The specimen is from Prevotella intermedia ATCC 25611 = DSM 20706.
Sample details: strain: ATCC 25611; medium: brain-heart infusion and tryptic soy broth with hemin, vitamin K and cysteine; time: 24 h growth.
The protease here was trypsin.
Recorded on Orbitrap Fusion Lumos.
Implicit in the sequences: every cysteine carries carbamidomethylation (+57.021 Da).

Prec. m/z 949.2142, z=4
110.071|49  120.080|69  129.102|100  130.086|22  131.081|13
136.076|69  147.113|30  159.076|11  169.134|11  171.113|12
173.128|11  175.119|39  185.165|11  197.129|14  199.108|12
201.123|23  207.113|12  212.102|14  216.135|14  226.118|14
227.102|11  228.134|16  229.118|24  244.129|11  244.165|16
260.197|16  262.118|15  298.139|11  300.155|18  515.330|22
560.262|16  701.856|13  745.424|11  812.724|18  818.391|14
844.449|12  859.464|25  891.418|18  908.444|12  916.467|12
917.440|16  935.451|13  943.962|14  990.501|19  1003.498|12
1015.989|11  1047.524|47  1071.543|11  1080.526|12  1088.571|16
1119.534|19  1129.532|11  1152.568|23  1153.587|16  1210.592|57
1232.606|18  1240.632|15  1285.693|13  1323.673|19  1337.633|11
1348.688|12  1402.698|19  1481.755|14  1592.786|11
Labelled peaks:
175.119: y1 +R
515.330: y5
745.424: y7 +TE
859.464: y8 +N
990.501: y9 +M
1047.524: y10 +G
1210.592: y11 +Y
1323.673: y12 +L
1481.755: y14 +GT
159.076: b2 +SA
1015.989: b17 2+
935.451: b25 3+
1592.786: y15-NH3
131.081: a2
171.113: GL internal
201.123: DI-CO internal
226.118: PQ internal
228.134: GGL internal
229.118: DI internal
262.118: FN internal
110.071: immonium H
120.080: immonium F
136.076: immonium Y
Best match: SAFNFHTYDIDRVDVLHGPQGTLYGMNTEGGLIR, strong
Mods: none
Theoretical neutral mass: 3792.8318 Da
Error: -1.1 ppm
Share of listed intensity explained: 47%
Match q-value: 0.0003
Measured neutral mass: 3792.828 Da